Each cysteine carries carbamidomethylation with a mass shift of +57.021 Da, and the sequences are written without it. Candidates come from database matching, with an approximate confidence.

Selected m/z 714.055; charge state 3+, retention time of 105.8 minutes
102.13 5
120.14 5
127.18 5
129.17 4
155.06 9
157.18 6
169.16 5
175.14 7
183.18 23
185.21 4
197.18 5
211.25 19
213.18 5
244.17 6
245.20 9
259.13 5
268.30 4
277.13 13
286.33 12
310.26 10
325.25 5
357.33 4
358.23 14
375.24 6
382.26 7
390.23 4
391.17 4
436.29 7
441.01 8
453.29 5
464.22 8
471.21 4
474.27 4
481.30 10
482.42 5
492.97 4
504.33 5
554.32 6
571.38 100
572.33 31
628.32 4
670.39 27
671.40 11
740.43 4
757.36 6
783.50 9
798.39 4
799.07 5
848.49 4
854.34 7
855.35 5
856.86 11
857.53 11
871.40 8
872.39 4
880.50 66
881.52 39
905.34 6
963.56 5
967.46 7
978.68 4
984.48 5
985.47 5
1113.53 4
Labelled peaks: 120.14 immonium F | 155.06 b_2+ | 157.18 y_1-H2O+ | 175.14 y_1+ | 244.17 y_2-H2O+ | 245.20 y_2-NH3+ | 268.30 b_3+ | 286.33 y_5++ | 358.23 y_3-NH3+ | 375.24 y_3+ | 382.26 b_4+ | 453.29 a_5+ | 464.22 b_5-NH3+ | 474.27 y_4+ | 481.30 b_5+ | 554.32 y_5-NH3+ | 571.38 y_5+ | 572.33 y_5+ isotope | 628.32 b_6+ | 670.39 y_6+ | 671.40 y_6+ isotope | 740.43 b_7-NH3+ | 757.36 b_7+ | 783.50 y_7+ | 871.40 b_8+ | 872.39 b_8+ isotope | 880.50 y_8+ | 881.52 y_8+ isotope | 967.46 b_9-NH3+ | 984.48 b_9+ | 1113.53 b_10+
Top hit: GPLNVFENIEM[+15.9949]PLVPVLSR - confident, 99%
Mods: oxidation on M11
Formula: C97H158N24O28S
Calculated mass: 2139.1398 Da
Share of listed intensity explained: 67%
Neutral mass: 2139.143 Da
Order not fixed by the main ion series: G1-P2, L17-S18

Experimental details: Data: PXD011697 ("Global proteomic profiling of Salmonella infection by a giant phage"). This one is from Salmonella phage SPN3US. Proteolytic enzyme: trypsin. These spectra were measured on Orbitrap Fusion Lumos. The fragment scans are low resolution (about ±0.5 m/z).